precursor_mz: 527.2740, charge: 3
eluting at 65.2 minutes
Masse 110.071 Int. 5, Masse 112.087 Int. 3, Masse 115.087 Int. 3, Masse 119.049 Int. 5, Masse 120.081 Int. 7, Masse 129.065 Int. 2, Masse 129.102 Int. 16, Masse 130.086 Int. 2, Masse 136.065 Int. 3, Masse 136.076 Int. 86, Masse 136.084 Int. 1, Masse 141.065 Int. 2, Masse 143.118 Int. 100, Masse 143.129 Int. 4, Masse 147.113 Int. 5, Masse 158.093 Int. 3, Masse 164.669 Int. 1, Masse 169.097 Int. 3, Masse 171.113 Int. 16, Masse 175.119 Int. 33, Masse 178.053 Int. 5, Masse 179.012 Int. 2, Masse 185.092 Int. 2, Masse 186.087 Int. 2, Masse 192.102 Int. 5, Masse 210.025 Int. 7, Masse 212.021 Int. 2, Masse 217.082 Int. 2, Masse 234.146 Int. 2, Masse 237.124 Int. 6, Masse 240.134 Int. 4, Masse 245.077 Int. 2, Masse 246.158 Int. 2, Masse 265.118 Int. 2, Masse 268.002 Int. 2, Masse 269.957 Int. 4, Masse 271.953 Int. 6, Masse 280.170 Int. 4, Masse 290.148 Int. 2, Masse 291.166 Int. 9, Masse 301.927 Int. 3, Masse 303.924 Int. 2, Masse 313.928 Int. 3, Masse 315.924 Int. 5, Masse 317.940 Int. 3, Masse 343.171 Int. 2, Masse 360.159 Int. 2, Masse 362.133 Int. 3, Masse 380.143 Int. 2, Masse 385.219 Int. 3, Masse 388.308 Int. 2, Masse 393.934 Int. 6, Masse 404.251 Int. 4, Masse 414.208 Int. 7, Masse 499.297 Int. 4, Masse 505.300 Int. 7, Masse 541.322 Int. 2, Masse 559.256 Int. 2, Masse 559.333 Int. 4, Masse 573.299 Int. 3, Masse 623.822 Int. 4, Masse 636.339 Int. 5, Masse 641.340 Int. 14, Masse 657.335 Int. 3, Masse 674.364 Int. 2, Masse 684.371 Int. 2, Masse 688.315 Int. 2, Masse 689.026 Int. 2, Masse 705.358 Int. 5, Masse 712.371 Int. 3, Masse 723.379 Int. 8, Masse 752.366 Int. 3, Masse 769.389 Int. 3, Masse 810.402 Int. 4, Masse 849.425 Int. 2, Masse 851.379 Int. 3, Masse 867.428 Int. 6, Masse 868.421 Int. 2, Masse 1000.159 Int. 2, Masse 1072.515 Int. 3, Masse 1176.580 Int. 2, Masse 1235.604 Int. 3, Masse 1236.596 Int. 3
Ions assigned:
y1 +R	175.119
y2 +D	290.148
y4 +LR	559.333
y4(2+)	280.170
y5 +D	674.364
y9(2+)	573.299
y10(2+) +T	623.822
y11(2+) +Y	705.358
b2 +GI	171.113
y1-17	158.093
y4-18	541.322
y5-17	657.335
a2	143.118
internal TD	217.082
internal YT-28	237.124
internal DE	245.077
internal YT	265.118
internal YTD-18	362.133
internal YTD	380.143
internal DLR	385.219
imm(R-17)	112.087
imm(Y)	136.076
Best match: GIYTDEKVDLRDR
Estimated probability: 99%
Modified residues: none
Monoisotopic mass: 1578.8002 Da
Share of listed intensity explained: 56%
Protein: KOW domain-containing protein (LtaPh_2517100, A0A640KIY1)
Taxon: Leishmania tarentolae
Measured neutral mass: 1578.800 Da
Order not shown by the fragments: G1-I2, D5-V8, L10-R11

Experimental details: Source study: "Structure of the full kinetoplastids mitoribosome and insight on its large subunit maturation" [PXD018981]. Organisms in this study: Leishmania tarentolae and Trypanosoma cruzi cruzi. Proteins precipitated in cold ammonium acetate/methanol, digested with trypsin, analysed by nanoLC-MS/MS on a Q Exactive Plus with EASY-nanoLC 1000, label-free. Peptides were produced with trypsin as the protease. Acquired with HCD fragmentation.